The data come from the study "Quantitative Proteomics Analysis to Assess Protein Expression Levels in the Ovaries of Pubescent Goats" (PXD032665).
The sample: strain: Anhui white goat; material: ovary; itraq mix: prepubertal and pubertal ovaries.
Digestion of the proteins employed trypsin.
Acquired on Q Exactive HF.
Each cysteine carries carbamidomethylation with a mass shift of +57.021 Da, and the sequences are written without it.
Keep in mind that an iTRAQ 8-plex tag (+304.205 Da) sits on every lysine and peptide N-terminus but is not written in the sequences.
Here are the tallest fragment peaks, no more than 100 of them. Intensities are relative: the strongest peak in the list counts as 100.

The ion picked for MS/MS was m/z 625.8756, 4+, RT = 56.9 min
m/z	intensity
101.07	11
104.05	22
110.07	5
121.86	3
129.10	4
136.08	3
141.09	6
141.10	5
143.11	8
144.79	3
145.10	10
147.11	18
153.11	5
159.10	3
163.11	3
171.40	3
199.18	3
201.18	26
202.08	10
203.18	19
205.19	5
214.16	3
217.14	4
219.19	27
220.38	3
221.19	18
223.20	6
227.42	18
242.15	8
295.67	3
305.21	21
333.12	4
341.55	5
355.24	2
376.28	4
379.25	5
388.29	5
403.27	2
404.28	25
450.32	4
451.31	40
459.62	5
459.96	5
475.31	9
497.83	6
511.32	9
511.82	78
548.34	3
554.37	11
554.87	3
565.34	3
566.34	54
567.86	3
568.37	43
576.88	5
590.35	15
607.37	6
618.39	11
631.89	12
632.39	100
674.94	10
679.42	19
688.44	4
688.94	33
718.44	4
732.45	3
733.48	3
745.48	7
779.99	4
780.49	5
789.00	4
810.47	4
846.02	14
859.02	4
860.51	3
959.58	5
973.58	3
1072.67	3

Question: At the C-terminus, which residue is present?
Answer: Lysine (K).

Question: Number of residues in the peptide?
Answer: A total of 14 residues.

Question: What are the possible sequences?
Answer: VADKIQLISNMLDK (confidence 0.99)

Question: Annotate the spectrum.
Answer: 101.07 [imm. Q]; 104.05 [imm. M]; 202.08 [internal SN]; 214.16 [internal IQ-28]; 242.15 [internal IQ]; 305.21 [whole tag]; 355.24 [internal IQL]; 376.28 [a1]; 404.28 [b1]; 451.31 [y1]; 475.31 [b2]; 511.82 [b4^2]; 548.34 [y2-18]; 566.34 [y2]; 568.37 [b5^2]; 590.35 [b3]; 632.39 [b6^2]; 679.42 [y3]; 688.94 [b7^2]; 732.45 [internal ADKI]; 745.48 [b8^2]; 779.99 [b9-18^2]; 780.49 [b9-17^2]; 789.00 [b9^2]; 810.47 [y4]; 846.02 [b10^2]

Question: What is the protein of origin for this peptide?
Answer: Phosphoglycerate kinase (PGK1, A0A452E122), residues 224 to 237.

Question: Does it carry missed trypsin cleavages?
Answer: Total missed: 1 (after K4).

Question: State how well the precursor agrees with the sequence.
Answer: The calculated m/z comes out at 625.8788, for an error of -5.2 ppm.